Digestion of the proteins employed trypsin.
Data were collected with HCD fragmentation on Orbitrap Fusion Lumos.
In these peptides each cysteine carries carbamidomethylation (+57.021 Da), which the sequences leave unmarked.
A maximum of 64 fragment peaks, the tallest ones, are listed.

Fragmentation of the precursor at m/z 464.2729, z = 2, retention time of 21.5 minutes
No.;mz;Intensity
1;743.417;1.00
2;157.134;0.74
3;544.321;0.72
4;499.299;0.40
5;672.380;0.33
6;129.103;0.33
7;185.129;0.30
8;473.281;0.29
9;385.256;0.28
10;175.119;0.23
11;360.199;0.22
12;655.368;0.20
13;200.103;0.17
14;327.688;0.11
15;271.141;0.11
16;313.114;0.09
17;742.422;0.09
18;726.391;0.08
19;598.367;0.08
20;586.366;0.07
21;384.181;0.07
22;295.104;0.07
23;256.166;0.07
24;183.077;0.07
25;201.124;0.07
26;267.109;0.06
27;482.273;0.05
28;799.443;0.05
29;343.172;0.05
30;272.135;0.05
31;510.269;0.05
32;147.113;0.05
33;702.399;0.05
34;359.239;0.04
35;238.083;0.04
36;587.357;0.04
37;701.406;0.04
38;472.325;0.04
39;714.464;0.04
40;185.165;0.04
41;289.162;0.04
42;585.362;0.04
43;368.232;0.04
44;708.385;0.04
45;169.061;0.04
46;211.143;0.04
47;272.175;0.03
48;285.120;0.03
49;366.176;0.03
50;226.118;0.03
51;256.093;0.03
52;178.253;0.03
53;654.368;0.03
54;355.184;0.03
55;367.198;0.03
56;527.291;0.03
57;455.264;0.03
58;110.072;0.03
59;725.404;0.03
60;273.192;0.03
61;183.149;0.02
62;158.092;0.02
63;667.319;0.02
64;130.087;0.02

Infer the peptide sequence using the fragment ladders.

The precursor has m/z 464.2729 and charge 2+, which gives a neutral mass of 926.531 Da.

y series, C-terminal end first, starting from the mass of water plus a proton (19.018):
y1 175.119: +156.101 = R
y2 289.162: +114.043 = N
y3 360.199: +71.037 = A
y4 473.281: +113.082 = L/I
y5 544.321: +71.040 = A
y6 672.380: +128.059 = Q
y7 743.417: +71.037 = A
The gap from the last y ion to the whole peptide (MH+) is 184.12, which corresponds to a mass that would fit A + L/I

The b series goes from the N-terminus, and its starting value is a proton (1.007):
b2 185.129: +184.122 = a mass that would fit A + L/I
b3 256.166: +71.037 = A
b5 455.264: +199.098 = a mass that would fit A + Q

Result: (184.122 Da)AQALANR, incomplete where a mass is shown. L is written for L/I.

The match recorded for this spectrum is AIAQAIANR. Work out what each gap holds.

184.122 Da is AI, whose residues add up to 184.121.
Total: 926.530 Da calculated, 926.531 Da from the precursor.

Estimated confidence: 99%
Peak annotations: y(7) (743.417); a(2) (157.134); y(5) (544.321); y(6) (672.380); b(2) (185.129); y(4) (473.281); y(1) (175.119); y(3) (360.199); int AQ (200.103); int AQA (271.141); y(7)-NH3 (726.391); b(3) (256.166); y(3)-NH3 (343.172); y(2)-NH3 (272.135); y(2) (289.162); b(4)-NH3 (367.198); y(5)-NH3 (527.291); b(5) (455.264); y(1)-NH3 (158.092)
Looks chimeric with: EGSGVNPLR (2+, m/z 464.75): y(3) (385.256); y(4) (499.299); y(5) (598.367); y(7) (742.422); y(8) (799.443)